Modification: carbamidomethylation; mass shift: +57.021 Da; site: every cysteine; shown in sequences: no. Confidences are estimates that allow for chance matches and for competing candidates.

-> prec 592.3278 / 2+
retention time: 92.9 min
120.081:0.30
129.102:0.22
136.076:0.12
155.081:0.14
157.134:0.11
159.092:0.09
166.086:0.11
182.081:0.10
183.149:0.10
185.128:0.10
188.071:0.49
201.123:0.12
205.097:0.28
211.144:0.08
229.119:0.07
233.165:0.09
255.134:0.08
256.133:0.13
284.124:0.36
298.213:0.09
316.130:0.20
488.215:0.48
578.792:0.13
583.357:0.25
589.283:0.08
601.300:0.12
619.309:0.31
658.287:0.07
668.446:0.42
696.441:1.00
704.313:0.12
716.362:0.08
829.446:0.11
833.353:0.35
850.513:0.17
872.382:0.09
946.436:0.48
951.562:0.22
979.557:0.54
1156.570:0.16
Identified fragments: 696.441 is b6 | 979.557 is b9 | 488.215 is y4 | 668.446 is a6 | 284.124 is int(PGE) | 205.097 is y1 | 583.357 is b5 | 951.562 is a9 | 316.130 is y2-18 | 850.513 is b8 | 601.300 is y5 | 159.092 is immonium W
Leading candidate: VRDVLLPGEW 90%
Precursor error: +1.1 ppm
Matched intensity: 48%
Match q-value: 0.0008
Observed mass: 1182.641 Da
Residues the ladder does not order: V1-L5, P7-G8
Probably co-isolated: KDLFDPIIEDRHGGY, charge 3, m/z 592.30; its peaks: 182.081 is y1 | 589.283 is y5 | 619.309 is b5 | 704.313 is y6 | 716.362 is b6 | 829.446 is b7 | 833.353 is y7 | 946.436 is y8 | 1156.570 is y10

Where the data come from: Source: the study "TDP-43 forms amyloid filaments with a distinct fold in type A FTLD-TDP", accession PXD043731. Sample origin: Homo sapiens. Digestion protease: chymotrypsin. Run on Orbitrap Eclipse, fragmented with HCD.